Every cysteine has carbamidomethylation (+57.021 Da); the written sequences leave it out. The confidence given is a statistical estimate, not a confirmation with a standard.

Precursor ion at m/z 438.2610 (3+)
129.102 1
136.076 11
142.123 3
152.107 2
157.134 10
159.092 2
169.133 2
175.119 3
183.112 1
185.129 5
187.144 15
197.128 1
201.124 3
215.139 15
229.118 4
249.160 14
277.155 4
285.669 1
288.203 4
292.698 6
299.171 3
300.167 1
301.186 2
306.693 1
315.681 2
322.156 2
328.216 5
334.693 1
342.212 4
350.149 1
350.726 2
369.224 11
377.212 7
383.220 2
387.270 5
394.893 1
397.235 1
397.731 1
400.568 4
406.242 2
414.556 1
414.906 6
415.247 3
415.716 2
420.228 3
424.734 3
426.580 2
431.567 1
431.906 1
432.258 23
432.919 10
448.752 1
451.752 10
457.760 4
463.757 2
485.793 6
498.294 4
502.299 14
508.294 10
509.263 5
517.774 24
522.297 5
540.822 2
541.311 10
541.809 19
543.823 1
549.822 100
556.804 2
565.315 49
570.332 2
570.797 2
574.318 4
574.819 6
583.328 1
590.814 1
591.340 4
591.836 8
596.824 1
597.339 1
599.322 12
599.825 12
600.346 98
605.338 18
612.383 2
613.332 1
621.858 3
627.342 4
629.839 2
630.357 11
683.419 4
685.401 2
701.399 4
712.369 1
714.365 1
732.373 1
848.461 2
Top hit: LTQRIAQDVLR
Reliability: 99%
Chemical formula: C56H101N19O17 | Monoisotopic mass: 1311.7623 Da | Mass error: -0.8 ppm | Bond coverage: 9 of 10
What each peak is: 157.134 = internal IA-CO; 175.119 = y1; 185.129 = internal IA; 187.144 = a2; 197.128 = b2-H2O; 215.139 = b2; 288.203 = y2; 306.693 = b5++; 315.681 = y5++; 342.212 = b6++; 387.270 = y3; 397.235 = b7-H2O++; 397.731 = b7-NH3++; 400.568 = y10+++; 406.242 = b7++; 432.258 = precursor-H2O+++; 463.757 = b8++; 485.793 = y8++; 502.299 = y4; 540.822 = y9-H2O++; 541.311 = y9-NH3++; 549.822 = y9++; 591.340 = y10-H2O++; 591.836 = y10-NH3++; 600.346 = y10++; 612.383 = b5; 613.332 = y5-NH3; 630.357 = y5; 683.419 = b6; 701.399 = y6

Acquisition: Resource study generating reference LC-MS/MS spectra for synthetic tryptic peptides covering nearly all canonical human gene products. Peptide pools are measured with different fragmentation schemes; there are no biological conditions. The sample: run type: standard. The fragmentation method was HCD. Origin: chemical peptide synthesis.